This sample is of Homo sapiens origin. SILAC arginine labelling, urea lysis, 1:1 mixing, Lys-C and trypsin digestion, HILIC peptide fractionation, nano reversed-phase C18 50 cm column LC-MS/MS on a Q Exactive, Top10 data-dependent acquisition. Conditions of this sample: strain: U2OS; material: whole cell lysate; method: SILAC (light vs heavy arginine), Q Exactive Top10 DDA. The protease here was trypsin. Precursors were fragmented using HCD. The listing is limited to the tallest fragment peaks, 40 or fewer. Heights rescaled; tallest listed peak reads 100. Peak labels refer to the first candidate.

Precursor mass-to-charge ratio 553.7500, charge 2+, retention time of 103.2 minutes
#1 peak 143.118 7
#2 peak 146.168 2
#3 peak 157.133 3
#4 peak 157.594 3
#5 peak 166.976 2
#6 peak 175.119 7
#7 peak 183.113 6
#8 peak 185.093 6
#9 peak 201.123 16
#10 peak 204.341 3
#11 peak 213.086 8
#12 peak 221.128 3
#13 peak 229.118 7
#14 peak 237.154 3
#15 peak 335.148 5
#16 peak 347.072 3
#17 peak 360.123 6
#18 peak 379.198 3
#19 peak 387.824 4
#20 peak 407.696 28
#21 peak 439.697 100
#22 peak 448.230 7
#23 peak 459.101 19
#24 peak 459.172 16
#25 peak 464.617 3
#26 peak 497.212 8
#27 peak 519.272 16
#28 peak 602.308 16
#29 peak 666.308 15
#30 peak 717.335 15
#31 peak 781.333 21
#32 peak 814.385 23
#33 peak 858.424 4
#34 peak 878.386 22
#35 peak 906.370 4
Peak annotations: y1 +R at 175.119, y2 +C[Carbamidomethyl] at 335.148, y3 +L at 448.230, y4 +A at 519.272, y5 +M[Oxidation] at 666.308, y6 +D at 781.333, y7 +P at 878.386, y7^2 at 439.697, y8^2 +D at 497.212, b2 +LD at 229.118, y5-CH4SO at 602.308, y6-CH4SO at 717.335, y7-CH4SO at 814.385, y7-CH4SO^2 at 407.696, a2 at 201.123, int. DP-CO at 185.093, int. DP at 213.086, int. PDM[Oxidation] at 360.123
Suggested sequence: LDPDM[Oxidation]ALC[Carbamidomethyl]R
Reliability: near certain, 99%
Mods: oxidation on M5 and carbamidomethylation on C8 | Chemical formula: C44H75N13O16S2 | Monoisotopic mass: 1105.4896 Da | Error: -3.8 ppm | Matched intensity: 79% | Cleavages seen: 8 of 8 | From protein: Procollagen-lysine,2-oxoglutarate 5-dioxygenase 2 (PLOD2, O00469) | Location: 487-495 | Residues the ladder does not order: none